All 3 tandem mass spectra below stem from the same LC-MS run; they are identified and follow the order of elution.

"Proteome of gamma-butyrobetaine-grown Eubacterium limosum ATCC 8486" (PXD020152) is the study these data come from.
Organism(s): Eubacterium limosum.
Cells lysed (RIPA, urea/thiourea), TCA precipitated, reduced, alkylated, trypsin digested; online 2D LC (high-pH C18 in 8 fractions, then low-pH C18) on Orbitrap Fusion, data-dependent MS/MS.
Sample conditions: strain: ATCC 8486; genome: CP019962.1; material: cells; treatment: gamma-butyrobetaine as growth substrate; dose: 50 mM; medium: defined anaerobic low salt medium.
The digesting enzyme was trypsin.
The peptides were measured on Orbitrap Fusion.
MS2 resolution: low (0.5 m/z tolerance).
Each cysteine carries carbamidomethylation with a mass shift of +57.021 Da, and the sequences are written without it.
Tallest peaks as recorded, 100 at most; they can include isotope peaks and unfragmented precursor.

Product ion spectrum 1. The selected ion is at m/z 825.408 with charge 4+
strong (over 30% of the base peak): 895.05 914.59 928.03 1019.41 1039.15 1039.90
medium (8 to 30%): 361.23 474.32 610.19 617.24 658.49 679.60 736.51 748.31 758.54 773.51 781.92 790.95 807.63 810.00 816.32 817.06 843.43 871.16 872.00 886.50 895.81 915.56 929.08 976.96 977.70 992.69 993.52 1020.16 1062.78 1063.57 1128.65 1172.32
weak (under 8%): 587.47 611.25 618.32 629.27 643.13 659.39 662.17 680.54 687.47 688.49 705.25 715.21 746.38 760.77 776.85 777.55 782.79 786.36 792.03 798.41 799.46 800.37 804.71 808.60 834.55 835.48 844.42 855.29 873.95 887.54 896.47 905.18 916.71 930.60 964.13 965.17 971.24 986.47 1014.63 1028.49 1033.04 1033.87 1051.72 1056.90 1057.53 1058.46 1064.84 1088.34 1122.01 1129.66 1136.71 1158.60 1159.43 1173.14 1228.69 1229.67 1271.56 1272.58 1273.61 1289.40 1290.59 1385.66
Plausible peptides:
- IAGEFVAQLKEEGVCDGAHIM[Oxidation]AIGAEENVPK	98%
Interpreted peaks: y17^3+ (610.19); b6 (617.24); b6 M+1 (618.32); b12^2+ (658.49); y6 (715.21); b14^2+ (736.51); y14^2+ or y21^3+ (748.31); y15^2+ (776.85); b22^3+ (781.92); y7 (786.36); y22^3+ (790.95); b8 or b15^2+ (816.32); y16^2+ (834.55); y8 (843.43); y8 M+1 (844.42); y24^3+ (871.16); b16^2+ (873.95); y25^3+ (895.05); y17^2+ (914.59); y26^3+ (928.03); y27^3+ (976.96); y19^2+ (992.69); b29^3+ (1019.41); y29^3+ (1039.15); b10 (1057.53); y30^3+ or b20^2+ (1062.78); b22^2+ (1172.32); b23^2+ (1228.69)

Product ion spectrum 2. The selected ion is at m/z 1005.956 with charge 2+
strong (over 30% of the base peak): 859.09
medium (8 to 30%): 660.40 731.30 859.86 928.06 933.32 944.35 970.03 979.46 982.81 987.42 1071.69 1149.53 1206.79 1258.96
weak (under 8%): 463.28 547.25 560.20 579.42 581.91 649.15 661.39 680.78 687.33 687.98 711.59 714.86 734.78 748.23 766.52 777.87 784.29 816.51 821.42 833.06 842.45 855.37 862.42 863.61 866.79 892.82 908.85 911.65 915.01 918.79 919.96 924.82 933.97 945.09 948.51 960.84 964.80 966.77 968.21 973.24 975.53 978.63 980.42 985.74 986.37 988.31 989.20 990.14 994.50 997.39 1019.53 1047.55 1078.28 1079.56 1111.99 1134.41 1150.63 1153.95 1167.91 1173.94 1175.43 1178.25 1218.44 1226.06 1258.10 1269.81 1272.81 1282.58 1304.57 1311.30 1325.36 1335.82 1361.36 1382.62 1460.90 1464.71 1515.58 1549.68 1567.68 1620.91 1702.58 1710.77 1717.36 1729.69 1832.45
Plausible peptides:
- YMPADEEELAMALEDGVK	99%
Interpreted peaks: b4 (463.28); y5 (547.25); b5-18 (560.20); y6 (660.40); y6 M+1 (661.39); y7 (731.30); y16^2+ (859.09); y8 (862.42); y8 M+1 (863.61); y9 (933.32); b9 (1078.28); b10 (1149.53); b10 M+1 (1150.63); y12 (1304.57); b13 (1464.71)

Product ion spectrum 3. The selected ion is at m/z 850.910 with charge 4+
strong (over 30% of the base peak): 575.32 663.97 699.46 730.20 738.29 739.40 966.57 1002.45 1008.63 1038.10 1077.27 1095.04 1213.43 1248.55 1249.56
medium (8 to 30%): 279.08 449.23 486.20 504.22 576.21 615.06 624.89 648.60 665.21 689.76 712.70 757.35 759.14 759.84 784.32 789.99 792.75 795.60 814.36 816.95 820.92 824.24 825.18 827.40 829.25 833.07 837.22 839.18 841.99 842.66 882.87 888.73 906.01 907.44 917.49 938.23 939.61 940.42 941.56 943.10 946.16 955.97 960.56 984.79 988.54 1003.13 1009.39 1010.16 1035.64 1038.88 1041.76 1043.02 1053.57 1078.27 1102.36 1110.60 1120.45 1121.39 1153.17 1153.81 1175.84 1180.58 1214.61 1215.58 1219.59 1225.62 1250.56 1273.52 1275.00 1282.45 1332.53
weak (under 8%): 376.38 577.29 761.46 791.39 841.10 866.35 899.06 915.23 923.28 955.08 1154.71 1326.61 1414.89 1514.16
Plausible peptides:
- DYVASVENELKPMLEDGIAICDTVYAEVEK	99%
Interpreted peaks: b2 (279.08); b4 (449.23); y4-18 (486.20); y4 (504.22); y5 (575.32); y5 M+1 (576.21); b11^2+ (624.89); y11^2+ (663.97); y12^2+ (699.46); y6 (738.29); y6 M+1 (739.40); b14^2+ (795.60); y7 (837.22); y15^2+ or y22^3+ (841.99); b16^2+ (917.49); y8 (938.23); b17^2+ (946.16); y25^3+ (955.97); b18^2+ (1002.45); y27^3+ (1008.63); b19^2+ (1038.10); y28^3+ (1041.76); y9 (1053.57); y19^2+ (1077.27); b20^2+ (1095.04); b10-18 (1102.36); b10 (1120.45); y10 (1213.43); y10 M+1 (1214.61); b11 (1248.55); b11 M+1 (1249.56); b23^2+ (1282.45); y11 (1326.61); b24^2+ (1332.53); b27^2+ (1514.16)